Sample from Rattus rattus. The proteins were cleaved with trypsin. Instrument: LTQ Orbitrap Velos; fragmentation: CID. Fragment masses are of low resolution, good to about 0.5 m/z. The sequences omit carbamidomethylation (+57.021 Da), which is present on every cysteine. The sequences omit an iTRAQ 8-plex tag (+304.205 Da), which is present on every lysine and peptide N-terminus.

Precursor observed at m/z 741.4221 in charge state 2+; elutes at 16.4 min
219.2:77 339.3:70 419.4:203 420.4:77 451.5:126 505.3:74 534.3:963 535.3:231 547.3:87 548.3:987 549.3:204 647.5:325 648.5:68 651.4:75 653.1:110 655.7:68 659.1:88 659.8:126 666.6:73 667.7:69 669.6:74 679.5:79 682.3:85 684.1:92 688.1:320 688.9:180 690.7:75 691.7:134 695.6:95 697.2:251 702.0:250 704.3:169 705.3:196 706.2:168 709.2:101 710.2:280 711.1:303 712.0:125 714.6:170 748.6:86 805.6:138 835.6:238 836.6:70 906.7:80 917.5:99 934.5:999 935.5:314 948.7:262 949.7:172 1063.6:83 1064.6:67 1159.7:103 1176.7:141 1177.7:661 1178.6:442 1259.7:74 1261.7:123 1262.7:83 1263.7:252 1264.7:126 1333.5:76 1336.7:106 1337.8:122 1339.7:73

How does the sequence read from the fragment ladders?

Taking the precursor at m/z 741.4221 with its charge of 2+, we get a neutral mass of 1480.830 Da.

Take water plus a proton (19.018) as the start and read the y series from the C-terminus:
y1 451.5: +432.5 = K(+304.21)
y2 548.3: +96.8 = P
y 835.6: +287.3 = a gap that fits M + R, or T + W (order open)
y 948.7: +113.1 = L/I
y 1063.6: +114.9 = D
From the final y ion to the full peptide (MH+): 418.2 = N with the terminal +304.21

b ions read from the N-terminal end; the starting point is a proton (1.007):
b1 419.4: +418.4 = N with the terminal +304.21
b2 534.3: +114.9 = D
b3 647.5: +113.2 = L/I
b4 748.6: +101.1 = T
b5 805.6: +57.0 = G
b6 934.5: +128.9 = E
Spacing between the final b ion and MH+ minus water: 529.3 = a gap that fits K(+304.21) + P (order open)

Matched peptide: NDITGEPK. Calculated mass: 1480.835 Da. The ladders do not distinguish L from I.

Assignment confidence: very high
Peak assignments: y1 (451.5) | y2 (548.3) | y5 (835.6) | y6 (948.7) | y7 (1063.6) | b1 (419.4) | b2 (534.3) | b3 (647.5) | b4 (748.6) | b5 (805.6) | b6 (934.5) | b6-NH3 (917.5) | a6 (906.7) | b1+i (420.4) | b2+i (535.3) | y2+i (549.3) | b3+i (648.5) | y5+i (836.6) | b6+i (935.5) | y6+i (949.7) | y7+i (1064.6)